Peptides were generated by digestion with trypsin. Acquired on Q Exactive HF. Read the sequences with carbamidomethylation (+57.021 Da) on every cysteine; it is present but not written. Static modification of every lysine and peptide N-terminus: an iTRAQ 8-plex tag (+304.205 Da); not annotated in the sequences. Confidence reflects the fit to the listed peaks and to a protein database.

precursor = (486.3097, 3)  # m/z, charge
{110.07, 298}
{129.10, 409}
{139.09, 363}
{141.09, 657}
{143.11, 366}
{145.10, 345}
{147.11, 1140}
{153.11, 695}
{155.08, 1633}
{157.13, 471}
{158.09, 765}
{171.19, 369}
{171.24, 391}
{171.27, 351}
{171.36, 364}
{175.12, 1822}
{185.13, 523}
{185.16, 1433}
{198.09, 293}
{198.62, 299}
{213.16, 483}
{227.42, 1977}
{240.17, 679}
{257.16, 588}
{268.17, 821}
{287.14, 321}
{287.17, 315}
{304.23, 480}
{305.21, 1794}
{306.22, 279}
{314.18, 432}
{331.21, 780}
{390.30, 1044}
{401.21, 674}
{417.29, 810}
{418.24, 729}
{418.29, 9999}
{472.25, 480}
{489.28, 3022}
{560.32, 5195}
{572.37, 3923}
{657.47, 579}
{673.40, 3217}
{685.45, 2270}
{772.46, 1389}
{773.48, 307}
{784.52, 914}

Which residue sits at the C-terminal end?
Arginine, i.e. R.

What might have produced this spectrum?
{"IPGIVIAASGVR": "very high, 99%"}

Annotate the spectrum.
155.08 -> int. PG; 157.13 -> int. IA-28; 158.09 -> y1-17; 175.12 -> y1; 185.13 -> int. IA; 185.16 -> int. IV-28; 213.16 -> int. IV; 257.16 -> y2-17; 268.17 -> int. PGI; 287.14 -> int. AASG; 314.18 -> y3-17; 331.21 -> y3; 390.30 -> a1; 401.21 -> y4-17; 418.24 -> y4; 418.29 -> b1; 472.25 -> y5-17; 489.28 -> y5; 560.32 -> y6; 572.37 -> b3; 673.40 -> y7; 685.45 -> b4; 772.46 -> y8; 784.52 -> b5

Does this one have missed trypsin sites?
The peptide contains none.

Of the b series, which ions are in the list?
b1, b3, b4 and b5.

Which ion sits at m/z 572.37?
The ion b3 accounts for m/z 572.37: the first 3 residues (IPG), charge 1+.

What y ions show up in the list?
y1, y3, y4, y5, y6, y7 and y8.